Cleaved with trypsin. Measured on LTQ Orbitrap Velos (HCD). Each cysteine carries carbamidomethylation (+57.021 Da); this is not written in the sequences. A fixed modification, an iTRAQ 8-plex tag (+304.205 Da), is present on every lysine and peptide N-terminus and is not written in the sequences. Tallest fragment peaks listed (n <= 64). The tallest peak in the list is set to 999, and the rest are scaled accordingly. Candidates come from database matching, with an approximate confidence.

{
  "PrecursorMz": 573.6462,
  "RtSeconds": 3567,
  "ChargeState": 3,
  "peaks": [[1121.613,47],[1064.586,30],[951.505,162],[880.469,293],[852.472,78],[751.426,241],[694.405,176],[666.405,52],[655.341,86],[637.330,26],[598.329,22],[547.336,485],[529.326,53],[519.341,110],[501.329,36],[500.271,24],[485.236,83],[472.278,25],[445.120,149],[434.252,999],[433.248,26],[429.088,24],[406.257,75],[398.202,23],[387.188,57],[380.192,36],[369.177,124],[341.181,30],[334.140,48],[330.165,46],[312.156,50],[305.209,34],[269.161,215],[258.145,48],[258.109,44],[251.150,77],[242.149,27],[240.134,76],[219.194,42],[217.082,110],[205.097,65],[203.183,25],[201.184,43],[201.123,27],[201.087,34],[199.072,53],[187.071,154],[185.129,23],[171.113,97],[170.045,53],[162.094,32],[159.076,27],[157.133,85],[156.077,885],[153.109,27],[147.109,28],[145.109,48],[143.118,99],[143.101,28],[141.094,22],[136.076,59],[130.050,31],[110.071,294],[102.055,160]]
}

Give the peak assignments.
{"b(1)": 434.252, "y(1)": 156.077, "b(2)": 547.336, "imm(H)": 110.071, "b(5)": 880.469, "b(4)": 751.426, "y(2)": 269.161, "b(3)": 694.405, "b(6)": 951.505, "imm(E)": 102.055, "internal GE": 187.071, "a(2)": 519.341, "internal SE": 217.082, "internal IG-CO": 143.118, "internal IG": 171.113, "y(6)": 655.341, "internal AI-CO": 157.133, "y(4)": 485.236, "a(5)": 852.472, "y(2)-H2O": 251.150, "internal GLS-H2O": 240.134, "a(1)": 406.257, "internal FG": 205.097, "internal GLSE": 387.188, "b(2)-H2O": 529.326, "internal SE-H2O": 199.072, "a(3)": 666.405, "internal LSE-H2O": 312.156, "internal GLS": 258.145, "internal FGE": 334.140, "b(8)": 1121.613, "internal LSE": 330.165, "internal GEA": 258.109, "y(3)-H2O": 380.192, "internal EA": 201.087, "tag ion": 305.209, "b(7)": 1064.586, "internal AIG": 242.149, "internal GE-CO": 159.076, "internal LS": 201.123, "y(6)-H2O": 637.330, "y(3)": 398.202, "internal AI": 185.129}

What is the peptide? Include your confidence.
EIFGEAIGLSELH
Chance of being right: 0.99
Next best: nothing close